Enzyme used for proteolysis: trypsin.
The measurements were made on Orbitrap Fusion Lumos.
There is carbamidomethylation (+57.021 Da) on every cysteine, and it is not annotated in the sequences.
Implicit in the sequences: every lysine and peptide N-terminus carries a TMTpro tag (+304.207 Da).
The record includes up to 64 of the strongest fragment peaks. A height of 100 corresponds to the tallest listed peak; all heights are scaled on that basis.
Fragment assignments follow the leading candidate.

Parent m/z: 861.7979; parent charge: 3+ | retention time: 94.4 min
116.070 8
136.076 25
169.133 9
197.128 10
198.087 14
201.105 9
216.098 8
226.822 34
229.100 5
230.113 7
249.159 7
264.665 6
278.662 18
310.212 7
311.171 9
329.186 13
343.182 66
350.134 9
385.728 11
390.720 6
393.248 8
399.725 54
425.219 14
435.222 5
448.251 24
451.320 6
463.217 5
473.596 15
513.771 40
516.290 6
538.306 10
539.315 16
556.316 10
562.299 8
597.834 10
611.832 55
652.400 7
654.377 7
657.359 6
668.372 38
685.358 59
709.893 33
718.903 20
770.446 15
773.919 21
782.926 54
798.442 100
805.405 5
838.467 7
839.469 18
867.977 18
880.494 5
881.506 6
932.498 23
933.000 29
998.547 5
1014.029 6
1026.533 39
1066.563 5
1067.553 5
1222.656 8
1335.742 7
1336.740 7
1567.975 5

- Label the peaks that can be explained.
  116.070 (y1 +P), 556.316 (b3 +GGH), 278.662 (b3^2+), 685.358 (b4 +E), 343.182 (b4^2+), 798.442 (b5 +I), 399.725 (b5^2+), 448.251 (b6^2+ +P), 1026.533 (b7 +M), 513.771 (b7^2+), 562.299 (b8^2+ +P), 1222.656 (b9 +V), 611.832 (b9^2+), 1335.742 (b10 +I), 668.372 (b10^2+), 718.903 (b11^2+ +T), 782.926 (b12^2+ +Q), 839.469 (b13^2+ +I), 867.977 (b14^2+ +G), 932.498 (b15^2+ +E), 1014.029 (b16^2+ +Y), 539.315 (y5-H2O), 538.306 (b3-H2O), 390.720 (b5-H2O^2+), 709.893 (b11-H2O^2+), 773.919 (b12-H2O^2+), 657.359 (a4), 770.446 (a5), 998.547 (a7), 169.133 (int PV-CO), 197.128 (int PV), 198.087 (int NT-H2O), 201.105 (int PM-CO), 216.098 (int NT), 229.100 (int PM), 230.113 (int TQ), 310.212 (int PVI), 350.134 (int GEY), 425.219 (int PMPV), 463.217 (int IGEY), 652.400 (int PVITQI), 136.076 (immonium Y), 933.000 (b15^2+ M+1), 1336.740 (b10 M+1)

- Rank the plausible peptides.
  GGHEIPMPVITQIGEYLNTIP, 99%

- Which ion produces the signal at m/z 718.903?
  mz=718.903; ion=b11^2+; description=the first 11 residues (GGHEIPMPVIT), charge 2+

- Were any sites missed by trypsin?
  No missed cleavages.